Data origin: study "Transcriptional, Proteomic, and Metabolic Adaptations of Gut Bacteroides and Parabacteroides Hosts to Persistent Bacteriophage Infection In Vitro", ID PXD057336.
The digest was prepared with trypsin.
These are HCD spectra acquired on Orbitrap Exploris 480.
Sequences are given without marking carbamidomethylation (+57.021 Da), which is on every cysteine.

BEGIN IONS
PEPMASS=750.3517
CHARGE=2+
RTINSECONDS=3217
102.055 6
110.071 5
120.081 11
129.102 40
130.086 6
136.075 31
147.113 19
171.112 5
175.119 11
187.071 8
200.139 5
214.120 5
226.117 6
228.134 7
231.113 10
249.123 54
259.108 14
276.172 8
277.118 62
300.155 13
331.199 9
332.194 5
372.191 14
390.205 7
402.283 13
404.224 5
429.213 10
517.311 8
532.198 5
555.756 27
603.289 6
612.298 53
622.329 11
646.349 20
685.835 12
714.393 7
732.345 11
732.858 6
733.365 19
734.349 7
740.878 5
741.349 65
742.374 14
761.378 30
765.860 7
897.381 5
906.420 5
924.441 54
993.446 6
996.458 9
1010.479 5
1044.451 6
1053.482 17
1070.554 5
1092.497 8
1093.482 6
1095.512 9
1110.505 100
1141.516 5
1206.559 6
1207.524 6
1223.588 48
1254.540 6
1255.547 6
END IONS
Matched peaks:
mz,ion
147.113,y1
402.283,y3
517.311,y4
646.349,y5
761.378,y6
924.441,y7
1053.482,y8
1110.505,y9
555.756,y9²⁺
1223.588,y10
612.298,y10²⁺
685.835,y11²⁺
277.118,b2
390.205,b3
129.102,y1-H2O
130.086,y1-NH3
1092.497,y9-H2O
1093.482,y9-NH3
1206.559,y10-NH3
603.289,y10-H2O²⁺
259.108,b2-H2O
372.191,b3-H2O
429.213,b4-H2O
102.055,a1
249.123,a2
741.349,parent-H2O²⁺
171.112,internal-LG
187.071,internal-GE
300.155,internal-LGE
120.081,imm(F)
136.075,imm(Y)
Candidate: EFLGEYDEDRVK (confidence 99%)
Mods: none | Chemical formula: C66H98N16O24 | Cleavages seen: 10 of 11 | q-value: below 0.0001 | Measured neutral mass: 1498.689 Da | Residues whose order the peaks leave open: R10-V11